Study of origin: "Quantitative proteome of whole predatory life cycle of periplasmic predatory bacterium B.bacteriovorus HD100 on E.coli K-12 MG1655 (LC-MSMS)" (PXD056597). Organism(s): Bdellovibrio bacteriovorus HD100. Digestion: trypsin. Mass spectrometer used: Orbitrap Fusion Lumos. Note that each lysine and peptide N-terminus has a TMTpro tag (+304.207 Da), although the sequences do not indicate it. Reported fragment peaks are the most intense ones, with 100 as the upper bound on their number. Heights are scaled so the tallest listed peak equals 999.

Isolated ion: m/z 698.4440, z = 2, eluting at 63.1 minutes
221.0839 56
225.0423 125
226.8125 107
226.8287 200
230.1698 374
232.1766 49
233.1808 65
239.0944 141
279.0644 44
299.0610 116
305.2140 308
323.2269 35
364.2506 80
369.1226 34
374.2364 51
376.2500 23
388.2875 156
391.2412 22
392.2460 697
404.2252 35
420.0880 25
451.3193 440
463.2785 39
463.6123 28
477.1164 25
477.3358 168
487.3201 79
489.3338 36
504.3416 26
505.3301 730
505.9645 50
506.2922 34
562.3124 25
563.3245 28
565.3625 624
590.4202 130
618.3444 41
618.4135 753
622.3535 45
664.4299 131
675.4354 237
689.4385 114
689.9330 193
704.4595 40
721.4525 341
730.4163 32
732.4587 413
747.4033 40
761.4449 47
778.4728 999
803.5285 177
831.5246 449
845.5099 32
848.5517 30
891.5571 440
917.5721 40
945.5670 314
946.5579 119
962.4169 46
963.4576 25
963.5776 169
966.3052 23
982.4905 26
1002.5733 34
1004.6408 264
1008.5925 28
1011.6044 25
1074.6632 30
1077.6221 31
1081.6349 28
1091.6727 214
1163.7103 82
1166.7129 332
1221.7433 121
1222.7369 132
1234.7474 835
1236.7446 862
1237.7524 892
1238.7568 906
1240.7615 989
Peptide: SLLGGVNK, probability 99%
Elemental formula: C50[13C]14H112N12[15N]4O17
Explained intensity: 50%
Source protein: Alpha-beta hydrolase superfamily protein (Bd0201, Q6MR93)
Neutral mass: 1394.873 Da
Residues the ladder does not order: none
Fragment assignments: 451.3193: y1 +K, 565.3625: y2 +N, 664.4299: y3 +V, 721.4525: y4 +G, 778.4728: y5 +G, 891.5571: y6 +L, 1004.6408: y7 +L, 392.2460: b1 +S, 505.3301: b2 +L, 618.4135: b3 +L, 675.4354: b4 +G, 732.4587: b5 +G, 831.5246: b6 +V, 945.5670: b7 +N, 761.4449: y5-NH3, 487.3201: b2-H2O, 364.2506: a1, 477.3358: a2, 590.4202: a3, 704.4595: a5, 803.5285: a6, 917.5721: a7, 689.4385: p-H2O(2+), 689.9330: p-NH3(2+), 305.2140: intact tag